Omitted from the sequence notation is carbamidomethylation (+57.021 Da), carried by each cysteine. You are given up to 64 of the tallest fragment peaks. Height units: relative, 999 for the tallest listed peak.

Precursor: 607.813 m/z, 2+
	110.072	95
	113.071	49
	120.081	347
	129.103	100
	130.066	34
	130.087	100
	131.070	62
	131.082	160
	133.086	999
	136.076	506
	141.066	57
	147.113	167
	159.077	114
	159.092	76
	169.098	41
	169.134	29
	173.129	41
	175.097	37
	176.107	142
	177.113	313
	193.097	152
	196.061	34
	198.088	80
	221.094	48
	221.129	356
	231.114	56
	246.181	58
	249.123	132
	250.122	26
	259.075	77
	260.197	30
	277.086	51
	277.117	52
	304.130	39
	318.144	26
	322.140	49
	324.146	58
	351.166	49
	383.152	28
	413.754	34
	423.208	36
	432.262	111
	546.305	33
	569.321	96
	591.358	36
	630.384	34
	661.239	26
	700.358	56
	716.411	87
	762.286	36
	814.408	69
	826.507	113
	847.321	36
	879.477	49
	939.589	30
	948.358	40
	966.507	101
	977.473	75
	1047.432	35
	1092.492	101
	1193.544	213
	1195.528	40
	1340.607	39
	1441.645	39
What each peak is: y1 +K (147.11); y2 +V (246.18); y3 +W (432.26); y4 +N (546.31); y6 +GI (716.41); y7 +Y (879.48); y8 +S (966.51); b2 +FT (249.12); y1-H2O (129.10); y1-NH3 (130.09); b2-H2O (231.11); b3-H2O (318.14); a2 (221.13); immonium F (120.08); immonium Y (136.08); immonium W (159.09)
Interpretation: FTSYGINWVK (prob. 0.99)
PTMs: none
Formula: C59H83N13O15
Cleavages seen: 7 of 9
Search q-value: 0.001
Termini: one end was not made by the enzyme
Order taken from the database: F1-T2, G5-I6

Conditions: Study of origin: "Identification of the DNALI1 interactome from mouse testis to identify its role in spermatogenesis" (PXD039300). The sample is from Mus musculus. The digestion used trypsin. These are deconvoluted peaks, so an ion of higher charge, the precursor included, can appear at its 1+ m/z.